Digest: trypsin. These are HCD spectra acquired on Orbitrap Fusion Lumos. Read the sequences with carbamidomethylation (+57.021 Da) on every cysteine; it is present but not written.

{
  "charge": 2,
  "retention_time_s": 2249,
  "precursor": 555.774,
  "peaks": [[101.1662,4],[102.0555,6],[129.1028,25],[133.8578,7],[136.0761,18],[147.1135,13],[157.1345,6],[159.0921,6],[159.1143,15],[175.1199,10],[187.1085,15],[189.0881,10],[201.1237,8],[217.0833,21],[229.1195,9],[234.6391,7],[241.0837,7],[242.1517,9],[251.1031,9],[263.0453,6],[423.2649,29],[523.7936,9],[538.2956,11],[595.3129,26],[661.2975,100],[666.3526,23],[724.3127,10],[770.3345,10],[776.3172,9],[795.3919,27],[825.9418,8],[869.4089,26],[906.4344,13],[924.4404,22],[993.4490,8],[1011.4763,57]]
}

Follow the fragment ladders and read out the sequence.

Precursor m/z 555.774 at 2+ works out to 1109.533 Da neutral mass.

The y series goes from the C-terminus, and its starting value is water plus a proton (19.018):
y1 147.1135: +128.0957 = K
y3 423.2649: +276.1514 = perhaps L/I + Y (order unknown)
y4 538.2956: +115.0307 = D
y5 595.3129: +57.0173 = G
y6 666.3526: +71.0397 = A
y7 795.3919: +129.0393 = E
y8 924.4404: +129.0485 = E
y9 1011.4763: +87.0359 = S
MH+ exceeds the last y ion by 99.06, corresponding to V

Putting the steps together: VSEEAGD[276.1514 Da]K. This is not a full sequence.

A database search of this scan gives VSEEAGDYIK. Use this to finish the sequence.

YI accounts for the 276.1514 gap (calc. 276.147).
Its calculated mass is 1109.524 Da, and the precursor gives 1109.533.

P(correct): 0.99
Assignments: y1 147.1135; y3 423.2649; y4 538.2956; y5 595.3129; y6 666.3526; y7 795.3919; y8 924.4404; y9 1011.4763; b2 187.1085; y1-H2O 129.1028; y8-H2O 906.4344; y9-H2O 993.4490; a2 159.1143; internal-SE-CO 189.0881; internal-SE 217.0833; E immonium 102.0555; Y immonium 136.0761